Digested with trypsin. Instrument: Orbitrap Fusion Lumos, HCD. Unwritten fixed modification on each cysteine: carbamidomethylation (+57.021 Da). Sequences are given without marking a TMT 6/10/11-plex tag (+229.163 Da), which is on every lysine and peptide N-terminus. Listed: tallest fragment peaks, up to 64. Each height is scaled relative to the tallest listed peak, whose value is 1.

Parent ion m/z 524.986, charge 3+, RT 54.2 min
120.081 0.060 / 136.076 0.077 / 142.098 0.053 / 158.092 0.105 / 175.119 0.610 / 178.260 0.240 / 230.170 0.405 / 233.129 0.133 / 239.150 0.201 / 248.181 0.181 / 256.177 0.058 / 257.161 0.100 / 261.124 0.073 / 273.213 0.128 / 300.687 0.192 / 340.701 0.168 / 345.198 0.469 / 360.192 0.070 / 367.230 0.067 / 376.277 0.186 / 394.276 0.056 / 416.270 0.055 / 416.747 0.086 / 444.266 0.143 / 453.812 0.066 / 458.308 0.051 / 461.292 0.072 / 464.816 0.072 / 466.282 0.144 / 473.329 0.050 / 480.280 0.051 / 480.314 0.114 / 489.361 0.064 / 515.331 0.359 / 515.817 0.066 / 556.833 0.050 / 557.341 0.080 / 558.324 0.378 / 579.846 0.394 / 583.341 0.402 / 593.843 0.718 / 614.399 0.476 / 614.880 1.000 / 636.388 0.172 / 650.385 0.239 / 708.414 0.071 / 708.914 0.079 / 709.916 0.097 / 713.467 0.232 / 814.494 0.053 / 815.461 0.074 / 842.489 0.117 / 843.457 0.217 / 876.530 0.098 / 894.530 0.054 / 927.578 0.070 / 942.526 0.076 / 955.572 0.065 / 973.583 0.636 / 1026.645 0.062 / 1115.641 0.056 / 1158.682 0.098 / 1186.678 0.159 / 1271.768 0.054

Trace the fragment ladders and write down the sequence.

Neutral precursor mass: 1571.936 Da, from m/z 524.986 at charge 3+.

Take water plus a proton (19.018) as the start and read the y series from the C-terminus:
y1 175.119: +156.101 = R
y(n) 458.308: +283.189 = an unresolved gap
y(n) 515.331: +57.023 = G
y(n) 614.399: +99.068 = V
y(n) 713.467: +99.068 = V
y(n) 876.530: +163.063 = Y
y(n) 973.583: +97.053 = P
Gap from the last y ion to MH+: 599.36 = an unresolved gap

Reading from the N-terminal end, the b series starts at a proton (1.007):
b1 345.198: +344.191 = D with the terminal +229.16
b2 444.266: +99.068 = V
b(n) 1115.641: +671.375 = an unresolved gap
b(n) 1186.678: +71.037 = A
MH+ minus water minus the last b ion: 368.25 = an unresolved gap

Between the cleavages of b 444.266 and y 973.583, by the precursor mass: 156.10 = R
Between the cleavages of b 1186.678 and y 175.119, by the precursor mass: 212.15 = tentatively L/I + V, order unknown

These singly charged ions give only part of the sequence: DVRPYVVGA[212.15]R.

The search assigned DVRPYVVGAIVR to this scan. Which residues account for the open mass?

Gap 212.15 -> IV (212.152)
Calculated mass 1571.935 Da; observed 1571.936 Da.

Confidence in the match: 99%
Peak assignments: 136.076 [imm. Y], 158.092 [y1-17], 175.119 [y1], 230.170 [cleaved tag], 233.129 [int. PY-28], 256.177 [y2-18], 257.161 [y2-17], 261.124 [int. PY], 300.687 [b3(2+)], 340.701 [b4-17(2+)], 345.198 [b1], 360.192 [int. PYV], 416.270 [a2], 444.266 [b2], 458.308 [y4], 480.280 [b6(2+)], 515.331 [y5], 556.833 [y10-17(2+)], 558.324 [b8(2+)], 583.341 [b3-17], 593.843 [b9(2+)], 614.399 [y6], 614.880 [y11(2+)], 650.385 [b10(2+)], 713.467 [y7], 843.457 [b5-17], 876.530 [y8], 942.526 [b6-17], 973.583 [y9], 1115.641 [b8], 1158.682 [a9], 1186.678 [b9]